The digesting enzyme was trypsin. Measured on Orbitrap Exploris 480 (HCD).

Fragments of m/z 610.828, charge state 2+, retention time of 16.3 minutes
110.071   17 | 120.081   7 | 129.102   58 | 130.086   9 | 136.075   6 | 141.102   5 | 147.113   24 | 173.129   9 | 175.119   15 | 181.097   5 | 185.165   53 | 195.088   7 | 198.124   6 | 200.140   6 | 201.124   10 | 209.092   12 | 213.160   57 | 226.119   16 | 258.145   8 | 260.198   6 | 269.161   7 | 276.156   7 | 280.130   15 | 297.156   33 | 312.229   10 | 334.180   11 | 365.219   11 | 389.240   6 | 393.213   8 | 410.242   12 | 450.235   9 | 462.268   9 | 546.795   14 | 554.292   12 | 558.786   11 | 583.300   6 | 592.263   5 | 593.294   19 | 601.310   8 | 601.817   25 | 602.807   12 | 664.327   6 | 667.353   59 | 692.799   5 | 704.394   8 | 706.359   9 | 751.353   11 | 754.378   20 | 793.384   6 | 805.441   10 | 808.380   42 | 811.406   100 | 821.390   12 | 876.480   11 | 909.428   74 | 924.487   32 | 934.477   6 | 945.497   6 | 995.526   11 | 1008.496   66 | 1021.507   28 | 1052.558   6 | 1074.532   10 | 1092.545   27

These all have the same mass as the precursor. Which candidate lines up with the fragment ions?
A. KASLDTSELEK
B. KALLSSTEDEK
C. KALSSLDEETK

A
b and y ions that find a matching peak: 12 for A, 7 for B and 6 for C.

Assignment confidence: 0.90
Peak assignments: 147.11 = y1; 276.16 = y2; 389.24 = y3; 706.36 = y6; 821.39 = y7; 934.48 = y8; 1021.51 = y9; 1092.55 = y10; 200.14 = b2; 258.15 = b5²⁺; 945.50 = b9; 1074.53 = b10; 129.10 = y1-H2O; 130.09 = y1-NH3; 269.16 = b3-H2O; 601.82 = precursor-H2O²⁺